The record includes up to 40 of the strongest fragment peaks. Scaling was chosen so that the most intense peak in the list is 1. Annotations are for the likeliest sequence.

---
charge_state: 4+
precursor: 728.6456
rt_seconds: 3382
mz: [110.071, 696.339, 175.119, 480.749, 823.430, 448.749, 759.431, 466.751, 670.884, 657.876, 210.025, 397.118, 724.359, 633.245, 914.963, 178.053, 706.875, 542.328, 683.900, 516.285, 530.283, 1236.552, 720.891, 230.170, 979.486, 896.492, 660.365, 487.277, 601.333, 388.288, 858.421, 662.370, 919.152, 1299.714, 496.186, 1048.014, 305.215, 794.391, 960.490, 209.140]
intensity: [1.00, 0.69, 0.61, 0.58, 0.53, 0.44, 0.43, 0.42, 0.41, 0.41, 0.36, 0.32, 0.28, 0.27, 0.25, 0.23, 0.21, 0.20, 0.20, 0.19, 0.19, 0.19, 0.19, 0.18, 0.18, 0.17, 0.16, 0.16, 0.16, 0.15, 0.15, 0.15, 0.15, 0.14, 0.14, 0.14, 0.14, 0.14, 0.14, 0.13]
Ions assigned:
175.119,y1 +R
794.391,y10(2+)
858.421,y11(2+) +Q
914.963,y12(2+) +L
979.486,y13(2+) +E
1048.014,y14(2+) +H
542.328,b7(2+)
110.071,immonium H
305.215,intact tag
Peptide call: LTGIK[+304.2071]HELQANC[+57.0215]YEEVK[+304.2071]DR [probable, 90%]
Modifications: a TMTpro tag on K5, carbamidomethylation on C12 and a TMTpro tag on K17; Calculated monoisotopic mass: 2910.5519 Da; Precursor error: +0.5 ppm; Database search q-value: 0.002; Protein: Cofilin-1 (Cfl1, P18760)

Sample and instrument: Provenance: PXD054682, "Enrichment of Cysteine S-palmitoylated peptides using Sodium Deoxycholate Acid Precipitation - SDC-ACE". Species listed for the study: Acyrthosiphon pisum and Mus musculus. The sample: material: tissue membrane protein fraction (pooled TMT mix of six tissues); tmt channels: kidney, heart, brain, liver, brown adipose tissue, white adipose tissue (2 replicates each), tissue mixture; extract: SDC-ACE enriched de-palmitoylated peptides; method: TMTpro labelling, high pH RP fractionation, Orbitrap Exploris 480, HCD; fraction: high pH fraction 04. Proteins were proteolysed with trypsin. Frag. method: HCD.